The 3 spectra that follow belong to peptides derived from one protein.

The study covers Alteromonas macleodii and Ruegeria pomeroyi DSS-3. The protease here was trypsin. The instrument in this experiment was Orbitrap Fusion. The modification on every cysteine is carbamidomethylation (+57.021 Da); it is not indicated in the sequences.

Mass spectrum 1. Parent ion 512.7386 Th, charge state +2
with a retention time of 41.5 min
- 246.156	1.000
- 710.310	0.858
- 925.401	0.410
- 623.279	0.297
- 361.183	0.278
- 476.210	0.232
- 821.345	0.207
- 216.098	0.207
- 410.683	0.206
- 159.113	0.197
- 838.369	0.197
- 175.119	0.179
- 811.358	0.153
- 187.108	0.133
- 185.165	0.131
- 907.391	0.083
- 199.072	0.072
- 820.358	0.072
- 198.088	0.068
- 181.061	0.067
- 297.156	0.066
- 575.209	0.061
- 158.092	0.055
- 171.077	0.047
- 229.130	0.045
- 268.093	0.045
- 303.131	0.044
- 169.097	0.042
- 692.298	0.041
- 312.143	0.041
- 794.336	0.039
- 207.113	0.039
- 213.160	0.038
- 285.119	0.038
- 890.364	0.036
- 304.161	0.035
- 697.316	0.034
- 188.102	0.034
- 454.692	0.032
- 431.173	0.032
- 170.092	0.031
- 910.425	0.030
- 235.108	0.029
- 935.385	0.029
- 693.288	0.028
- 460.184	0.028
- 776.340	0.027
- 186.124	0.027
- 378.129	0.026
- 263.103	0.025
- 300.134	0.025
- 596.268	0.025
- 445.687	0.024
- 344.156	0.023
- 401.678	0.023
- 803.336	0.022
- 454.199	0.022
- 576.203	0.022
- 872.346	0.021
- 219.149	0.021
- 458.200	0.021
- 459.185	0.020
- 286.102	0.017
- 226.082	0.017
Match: VSQSFDDAR - 0.99
Peak labels:
- y1-NH3, 158.092
- a2, 159.113
- b2-H2O, 169.097
- y1, 175.119
- b2, 187.108
- internal-SQ-CO, 188.102
- internal-SQ-H2O, 198.088
- internal-SF-CO, 207.113
- internal-SQ, 216.098
- y2-NH3, 229.130
- internal-SF, 235.108
- y2, 246.156
- internal-FD, 263.103
- internal-SQS-H2O, 285.119
- b3-H2O, 297.156
- internal-SQS, 303.131
- y5++, 312.143
- y3-NH3, 344.156
- y3, 361.183
- internal-FDD, 378.129
- y7-H2O++, 410.683
- y8-H2O++, 454.199
- y8-NH3++, 454.692
- y4-H2O, 458.200
- y4-NH3, 459.185
- y4, 476.210
- y5, 623.279
- y6-H2O, 692.298
- y6-NH3, 693.288
- y6, 710.310
- y7-H2O, 820.358
- y7-NH3, 821.345
- y7, 838.369
- y8-H2O, 907.391
- y8, 925.401
Probably co-isolated: IVNTYEER, charge 2, m/z 512.26; its peaks: b2 213.160, y2 304.161, y4 596.268, y5 697.316, y6 811.358, y7 910.425

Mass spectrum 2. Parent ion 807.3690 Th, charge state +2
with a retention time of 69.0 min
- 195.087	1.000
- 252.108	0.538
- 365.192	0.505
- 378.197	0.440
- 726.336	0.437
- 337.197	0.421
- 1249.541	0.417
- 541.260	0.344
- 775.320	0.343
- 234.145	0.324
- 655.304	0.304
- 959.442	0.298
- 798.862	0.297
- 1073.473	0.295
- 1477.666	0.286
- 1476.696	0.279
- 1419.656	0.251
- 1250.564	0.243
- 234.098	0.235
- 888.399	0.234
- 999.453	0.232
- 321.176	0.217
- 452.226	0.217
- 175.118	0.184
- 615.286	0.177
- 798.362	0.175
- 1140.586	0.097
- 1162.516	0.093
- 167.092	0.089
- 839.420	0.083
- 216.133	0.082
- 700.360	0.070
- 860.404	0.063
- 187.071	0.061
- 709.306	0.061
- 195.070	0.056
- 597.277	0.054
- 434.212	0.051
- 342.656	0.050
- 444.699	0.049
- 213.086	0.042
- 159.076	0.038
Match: HGGISYCIANYGSSK - 0.99
Peak labels:
- a2, 167.092
- b2, 195.087
- y2-H2O, 216.133
- b3-H2O, 234.098
- y2, 234.145
- b3, 252.108
- y3, 321.176
- a4, 337.197
- b4, 365.192
- y4, 378.197
- b5-H2O, 434.212
- b8++, 444.699
- b5, 452.226
- y5, 541.260
- b6-H2O, 597.277
- b6, 615.286
- y6, 655.304
- y7-NH3, 709.306
- y7, 726.336
- b7, 775.320
- precursor-H2O++, 798.362
- precursor-NH3++, 798.862
- y8, 839.420
- a8, 860.404
- b8, 888.399
- b9, 959.442
- y9, 999.453
- b10, 1073.473
- y10, 1162.516
- y11, 1249.541
- y13, 1419.656

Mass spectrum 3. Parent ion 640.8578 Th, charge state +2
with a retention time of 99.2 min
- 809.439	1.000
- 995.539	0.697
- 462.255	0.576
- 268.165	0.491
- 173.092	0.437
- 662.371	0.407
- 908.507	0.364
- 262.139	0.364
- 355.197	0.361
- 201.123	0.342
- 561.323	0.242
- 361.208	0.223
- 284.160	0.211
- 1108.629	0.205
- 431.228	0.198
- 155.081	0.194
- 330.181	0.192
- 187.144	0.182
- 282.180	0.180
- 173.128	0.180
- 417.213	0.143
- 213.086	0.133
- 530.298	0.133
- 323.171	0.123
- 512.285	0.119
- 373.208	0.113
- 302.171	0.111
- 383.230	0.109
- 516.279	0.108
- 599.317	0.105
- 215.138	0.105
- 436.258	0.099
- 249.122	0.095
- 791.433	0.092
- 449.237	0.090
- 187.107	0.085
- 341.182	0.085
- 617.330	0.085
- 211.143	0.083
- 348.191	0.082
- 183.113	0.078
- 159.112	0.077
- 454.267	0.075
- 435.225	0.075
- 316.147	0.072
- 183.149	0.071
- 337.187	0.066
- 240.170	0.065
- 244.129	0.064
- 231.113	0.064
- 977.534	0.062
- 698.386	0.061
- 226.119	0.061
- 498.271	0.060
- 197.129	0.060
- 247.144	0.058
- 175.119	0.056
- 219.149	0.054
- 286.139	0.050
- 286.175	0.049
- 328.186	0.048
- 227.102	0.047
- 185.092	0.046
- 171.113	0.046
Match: ATLSVFTVTVDK - 0.99
Peak labels:
- b2-H2O, 155.081
- internal-SV-CO, 159.112
- b2, 173.092
- internal-LS-CO, 173.128
- internal-LS-H2O, 183.113
- internal-SV, 187.107
- internal-TL-CO, 187.144
- internal-TL-H2O, 197.129
- internal-LS, 201.123
- internal-TL, 215.138
- internal-VF-CO, 219.149
- internal-FT-H2O, 231.113
- y2-H2O, 244.129
- internal-VF, 247.144
- internal-FT, 249.122
- y2, 262.139
- b3-H2O, 268.165
- internal-TLS-H2O, 284.160
- b3, 286.175
- internal-TLS, 302.171
- internal-TVD, 316.147
- internal-VFT-H2O, 330.181
- internal-VFT, 348.191
- b4-H2O, 355.197
- y3, 361.208
- b4, 373.208
- internal-SVFT, 435.225
- internal-FTVT, 449.237
- b5-H2O, 454.267
- y4, 462.255
- y9++, 498.271
- y5, 561.323
- y6, 662.371
- y7-H2O, 791.433
- y7, 809.439
- y8, 908.507
- y9-H2O, 977.534
- y9, 995.539
- y10, 1108.629

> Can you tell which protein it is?
Lipoprotein (SPO2776, Q5LPS3, Ruegeria pomeroyi).

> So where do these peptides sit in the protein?
ATLSVFTVTVDK (58-69), VSQSFDDAR (70-78), HGGISYCIANYGSSK (83-97).

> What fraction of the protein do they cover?
Coverage = 36/127 residues = 28%.